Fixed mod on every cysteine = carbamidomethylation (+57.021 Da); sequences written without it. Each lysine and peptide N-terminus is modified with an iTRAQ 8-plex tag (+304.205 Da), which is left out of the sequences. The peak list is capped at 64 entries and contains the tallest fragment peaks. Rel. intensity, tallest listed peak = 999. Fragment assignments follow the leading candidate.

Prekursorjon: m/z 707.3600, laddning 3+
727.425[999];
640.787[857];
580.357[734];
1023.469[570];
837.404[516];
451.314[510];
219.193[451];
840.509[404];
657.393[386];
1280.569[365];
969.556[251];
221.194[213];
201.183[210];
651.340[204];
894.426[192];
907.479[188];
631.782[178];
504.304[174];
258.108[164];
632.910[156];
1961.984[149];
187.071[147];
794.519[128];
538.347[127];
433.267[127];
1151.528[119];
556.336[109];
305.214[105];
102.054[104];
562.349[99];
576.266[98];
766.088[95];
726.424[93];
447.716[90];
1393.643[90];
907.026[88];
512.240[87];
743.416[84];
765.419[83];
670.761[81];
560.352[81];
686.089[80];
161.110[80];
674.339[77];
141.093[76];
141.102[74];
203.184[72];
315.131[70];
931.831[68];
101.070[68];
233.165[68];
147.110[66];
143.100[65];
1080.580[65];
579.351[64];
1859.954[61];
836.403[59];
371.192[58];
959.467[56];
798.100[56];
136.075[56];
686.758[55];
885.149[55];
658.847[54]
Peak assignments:
y3: 727.43
y2: 580.36
b8: 1023.47
b6: 837.40
y1: 451.31
y4: 840.51
b10: 1280.57
y5: 969.56
b4: 651.34
b7: 894.43
b3: 504.30
int(EQ): 258.11
int(GE): 187.07
b2: 433.27
b9: 1151.53
intact tag: 305.21
E immonium: 102.05
y2-H2O: 562.35
b11: 1393.64
int(GEQ): 315.13
Q immonium: 101.07
y6-NH3: 1080.58
int(QEL): 371.19
b8-CH4SO: 959.47
Likeliest peptide: GAAM(ox)GEGEQELFEK (99%)
Modifications: oxidation on M4; Error: -6.4 ppm; Share of listed intensity explained: 54%; Order taken from the database: G1-A2, G5-E6

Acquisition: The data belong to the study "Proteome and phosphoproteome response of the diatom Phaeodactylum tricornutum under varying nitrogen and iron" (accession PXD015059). The sample originates from Phaeodactylum tricornutum. Recorded for this sample: material: cells; fraction: fraction 3. Spectrometer: LTQ Orbitrap Velos.